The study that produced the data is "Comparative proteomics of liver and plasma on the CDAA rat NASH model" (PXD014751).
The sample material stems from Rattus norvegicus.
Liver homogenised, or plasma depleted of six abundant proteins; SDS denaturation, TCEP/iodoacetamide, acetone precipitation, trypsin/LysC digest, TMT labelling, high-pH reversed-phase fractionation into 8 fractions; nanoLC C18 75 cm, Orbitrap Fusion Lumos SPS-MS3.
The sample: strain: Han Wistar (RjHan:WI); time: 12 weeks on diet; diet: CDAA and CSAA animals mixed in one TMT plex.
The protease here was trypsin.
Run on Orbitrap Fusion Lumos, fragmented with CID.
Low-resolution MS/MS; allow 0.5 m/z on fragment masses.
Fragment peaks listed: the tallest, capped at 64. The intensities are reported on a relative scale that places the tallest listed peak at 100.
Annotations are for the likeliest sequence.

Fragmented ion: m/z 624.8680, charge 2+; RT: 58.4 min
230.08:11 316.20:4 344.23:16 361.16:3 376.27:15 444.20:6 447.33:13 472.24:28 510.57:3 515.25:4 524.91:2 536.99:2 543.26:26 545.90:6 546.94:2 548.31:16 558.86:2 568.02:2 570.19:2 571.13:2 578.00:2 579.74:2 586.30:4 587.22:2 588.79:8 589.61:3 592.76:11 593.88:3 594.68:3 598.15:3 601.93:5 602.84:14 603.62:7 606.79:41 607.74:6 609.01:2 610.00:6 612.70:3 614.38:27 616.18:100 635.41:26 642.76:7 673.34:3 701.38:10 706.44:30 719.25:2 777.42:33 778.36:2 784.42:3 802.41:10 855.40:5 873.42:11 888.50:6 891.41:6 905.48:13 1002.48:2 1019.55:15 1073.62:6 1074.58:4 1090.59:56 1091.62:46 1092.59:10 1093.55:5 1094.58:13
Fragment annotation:
376.27: y1 +K(+229.16)
447.33: y2 +A
548.31: y3 +T
635.41: y4 +S
706.44: y5 +A
777.42: y6 +A
905.48: y7 +Q
344.23: b1 +(+229.16)-N
472.24: b2 +Q
543.26: b3 +A
614.38: b4 +A
701.38: b5 +S
802.41: b6 +T
873.42: b7 +A
888.50: y7-NH3
784.42: b6-H2O
855.40: b7-H2O
316.20: a1
515.25: a3
586.30: a4
673.34: a5
616.18: precursor-H2O^2
778.36: y6+i
Candidates, best first:
- (+229.16)-NQAASTAK(+229.16) 0.99
Elemental formula: C47[13C]8H95N13[15N]2O17
Monoisotopic mass: 1247.7239 Da
Mass error: -2.0 ppm
Share of listed intensity explained: 55%
Cleavages seen: 7 of 7
From protein: Mitochondrial potassium channel (Ccdc51, Q5PPN7)
Position in protein: 73-80
Taxon: Rattus norvegicus
Measured neutral mass: 1247.721 Da